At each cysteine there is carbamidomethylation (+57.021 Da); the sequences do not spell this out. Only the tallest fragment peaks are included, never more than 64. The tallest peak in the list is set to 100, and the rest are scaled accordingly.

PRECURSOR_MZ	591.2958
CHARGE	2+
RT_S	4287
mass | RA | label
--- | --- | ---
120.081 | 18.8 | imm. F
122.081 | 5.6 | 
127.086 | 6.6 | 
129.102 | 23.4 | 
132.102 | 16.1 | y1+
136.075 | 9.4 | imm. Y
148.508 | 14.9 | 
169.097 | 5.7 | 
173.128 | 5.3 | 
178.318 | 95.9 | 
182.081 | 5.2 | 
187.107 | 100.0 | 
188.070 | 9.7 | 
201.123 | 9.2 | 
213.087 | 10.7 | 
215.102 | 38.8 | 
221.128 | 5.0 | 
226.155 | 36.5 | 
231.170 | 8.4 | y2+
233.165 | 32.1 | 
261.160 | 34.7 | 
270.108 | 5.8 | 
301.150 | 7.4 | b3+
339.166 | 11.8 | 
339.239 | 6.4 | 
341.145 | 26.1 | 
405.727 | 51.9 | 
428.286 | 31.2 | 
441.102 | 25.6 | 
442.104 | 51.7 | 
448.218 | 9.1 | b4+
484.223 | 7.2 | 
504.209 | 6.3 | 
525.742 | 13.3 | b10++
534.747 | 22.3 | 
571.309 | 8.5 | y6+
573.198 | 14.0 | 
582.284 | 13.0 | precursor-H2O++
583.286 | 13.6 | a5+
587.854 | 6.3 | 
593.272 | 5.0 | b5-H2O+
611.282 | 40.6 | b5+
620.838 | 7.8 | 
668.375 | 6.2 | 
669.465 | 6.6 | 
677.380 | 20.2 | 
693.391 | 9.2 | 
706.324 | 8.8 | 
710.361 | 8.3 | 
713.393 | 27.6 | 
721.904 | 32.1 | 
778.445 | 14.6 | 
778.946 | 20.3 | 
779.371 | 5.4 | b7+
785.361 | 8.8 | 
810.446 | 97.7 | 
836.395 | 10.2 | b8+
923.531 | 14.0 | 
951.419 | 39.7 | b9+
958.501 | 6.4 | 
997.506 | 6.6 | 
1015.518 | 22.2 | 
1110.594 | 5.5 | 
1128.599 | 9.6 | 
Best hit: N[Deamidated]GKFYPAGDVL (prob. 98%)
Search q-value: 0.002
Residues whose order the peaks leave open: N1-K3, P6-A7

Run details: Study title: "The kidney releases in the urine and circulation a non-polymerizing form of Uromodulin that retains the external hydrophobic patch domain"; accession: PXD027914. The sample is from Homo sapiens. Sample details: method: Orbitrap Fusion Lumos, chymotrypsin digest, EThcD. Digestion was done with chymotrypsin. The data were collected using HCD fragmentation.